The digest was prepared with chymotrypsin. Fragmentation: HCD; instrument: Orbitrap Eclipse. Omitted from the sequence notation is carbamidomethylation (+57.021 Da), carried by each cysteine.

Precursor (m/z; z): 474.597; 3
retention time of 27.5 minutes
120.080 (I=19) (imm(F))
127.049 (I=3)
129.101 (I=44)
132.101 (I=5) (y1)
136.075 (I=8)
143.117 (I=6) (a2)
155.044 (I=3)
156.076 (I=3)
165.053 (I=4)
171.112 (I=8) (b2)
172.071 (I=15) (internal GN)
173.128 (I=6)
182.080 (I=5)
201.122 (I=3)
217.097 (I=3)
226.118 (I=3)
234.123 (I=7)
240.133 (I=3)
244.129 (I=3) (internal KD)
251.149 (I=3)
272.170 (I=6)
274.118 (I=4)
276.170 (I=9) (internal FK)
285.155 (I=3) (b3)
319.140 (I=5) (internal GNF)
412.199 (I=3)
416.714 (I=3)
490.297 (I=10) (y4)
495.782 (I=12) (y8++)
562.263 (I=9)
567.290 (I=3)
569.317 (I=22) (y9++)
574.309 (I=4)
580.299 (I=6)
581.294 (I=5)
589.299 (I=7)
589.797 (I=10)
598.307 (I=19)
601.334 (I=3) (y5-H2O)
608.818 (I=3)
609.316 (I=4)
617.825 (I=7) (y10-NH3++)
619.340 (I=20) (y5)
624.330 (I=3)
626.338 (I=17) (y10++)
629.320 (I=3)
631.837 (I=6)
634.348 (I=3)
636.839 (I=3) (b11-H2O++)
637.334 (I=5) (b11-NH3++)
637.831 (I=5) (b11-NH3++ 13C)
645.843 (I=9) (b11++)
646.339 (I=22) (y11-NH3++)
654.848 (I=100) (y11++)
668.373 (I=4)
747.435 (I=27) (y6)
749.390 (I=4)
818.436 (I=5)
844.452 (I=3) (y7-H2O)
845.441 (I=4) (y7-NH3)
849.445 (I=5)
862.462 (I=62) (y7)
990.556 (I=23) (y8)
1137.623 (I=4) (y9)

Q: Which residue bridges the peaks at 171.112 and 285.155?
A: For a gap of 114.043, the match is asparagine (N), with residue mass 114.043.

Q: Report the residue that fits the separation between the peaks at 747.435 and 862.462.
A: The gap equals 115.027 and corresponds to aspartate (D), which has a residue mass of 115.027.

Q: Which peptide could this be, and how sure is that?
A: LGNFKDKERTTI 99%

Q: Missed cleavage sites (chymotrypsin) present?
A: Cleavage was missed after L1 and F4, for a total of 2.

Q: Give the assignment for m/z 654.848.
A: m/z 654.848 is due to y11++, that is, the last 11 residues (GNFKDKERTTI), charge 2+.